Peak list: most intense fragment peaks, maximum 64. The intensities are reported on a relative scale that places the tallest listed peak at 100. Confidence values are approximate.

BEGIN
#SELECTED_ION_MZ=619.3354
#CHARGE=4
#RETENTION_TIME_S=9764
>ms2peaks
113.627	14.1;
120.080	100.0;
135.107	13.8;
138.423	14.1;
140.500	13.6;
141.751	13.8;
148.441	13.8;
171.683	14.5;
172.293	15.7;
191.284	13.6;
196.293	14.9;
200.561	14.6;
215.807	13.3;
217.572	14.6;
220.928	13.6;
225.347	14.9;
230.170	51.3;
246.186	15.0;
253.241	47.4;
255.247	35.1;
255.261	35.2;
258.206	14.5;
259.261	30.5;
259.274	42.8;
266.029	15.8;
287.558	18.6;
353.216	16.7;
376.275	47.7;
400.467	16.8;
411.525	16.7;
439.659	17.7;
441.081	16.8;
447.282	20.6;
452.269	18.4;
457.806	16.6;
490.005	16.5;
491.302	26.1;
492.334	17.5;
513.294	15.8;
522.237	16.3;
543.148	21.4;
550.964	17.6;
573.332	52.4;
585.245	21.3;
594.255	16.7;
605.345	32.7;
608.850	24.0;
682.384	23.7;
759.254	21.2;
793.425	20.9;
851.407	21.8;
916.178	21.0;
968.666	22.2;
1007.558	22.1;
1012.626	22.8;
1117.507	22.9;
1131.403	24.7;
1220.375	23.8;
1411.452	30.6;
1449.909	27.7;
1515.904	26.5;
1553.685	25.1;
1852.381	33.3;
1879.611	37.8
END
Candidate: (tmt)-SK(tmt)NDLEAFIFDMNDK(tmt) [high]
Chemical formula: C102[13C]12H179N22[15N]3O33S; Calculated monoisotopic mass: 2473.3131 Da; Protein's organism: Mytilus galloprovincialis; Measured neutral mass: 2473.312 Da
Assignments: y1 +K(tmt) (376.275), y2 +D (491.302), y3 +N (605.345), y5 +DM (851.407), b4²⁺ (452.269), b6²⁺ +LE (573.332), b7²⁺ +A (608.850), b8²⁺ +F (682.384), F immonium (120.080), intact tag (230.170)

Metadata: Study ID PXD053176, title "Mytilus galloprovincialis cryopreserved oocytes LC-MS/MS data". The sample was sourced from Mytilus galloprovincialis. Digested with trypsin. Spectra from LTQ Orbitrap Elite.